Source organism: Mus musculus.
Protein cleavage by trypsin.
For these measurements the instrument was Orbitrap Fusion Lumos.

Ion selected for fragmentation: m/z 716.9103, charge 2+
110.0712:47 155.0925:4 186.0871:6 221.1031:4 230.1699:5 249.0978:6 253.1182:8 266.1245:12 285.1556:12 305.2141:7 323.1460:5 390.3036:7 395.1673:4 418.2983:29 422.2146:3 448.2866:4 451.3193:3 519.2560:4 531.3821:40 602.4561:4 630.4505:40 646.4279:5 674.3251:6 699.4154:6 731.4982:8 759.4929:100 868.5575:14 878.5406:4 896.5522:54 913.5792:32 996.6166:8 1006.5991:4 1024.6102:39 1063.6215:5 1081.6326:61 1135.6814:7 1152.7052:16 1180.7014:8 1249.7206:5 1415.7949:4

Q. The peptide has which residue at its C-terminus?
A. That is phenylalanine (F).

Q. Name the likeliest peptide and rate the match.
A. (tmtpro)-LLVEHQGVSF (confidence 99%)

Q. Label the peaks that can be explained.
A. 110.0712 is immonium H, 186.0871 is int. QG, 253.1182 is y2, 266.1245 is int. HQ, 285.1556 is int. QGV, 305.2141 is whole tag, 323.1460 is int. HQG, 390.3036 is a1, 395.1673 is int. EHQ, 418.2983 is b1, 422.2146 is int. HQGV, 519.2560 is y5-H2O, 531.3821 is b2, 602.4561 is a3, 630.4505 is b3, 674.3251 is y6, 731.4982 is a4, 759.4929 is b4, 868.5575 is a5, 878.5406 is b5-H2O, 896.5522 is b5, 996.6166 is a6, 1006.5991 is b6-H2O, 1024.6102 is b6, 1063.6215 is b7-H2O, 1081.6326 is b7, 1152.7052 is a8, 1180.7014 is b8, 1249.7206 is b9-H2O

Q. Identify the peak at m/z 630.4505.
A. The m/z 630.4505 peak is b3, meaning the first 3 residues (LLV), charge 1+.

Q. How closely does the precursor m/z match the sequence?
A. The theoretical m/z is 716.9096, which gives an error of +1.0 ppm.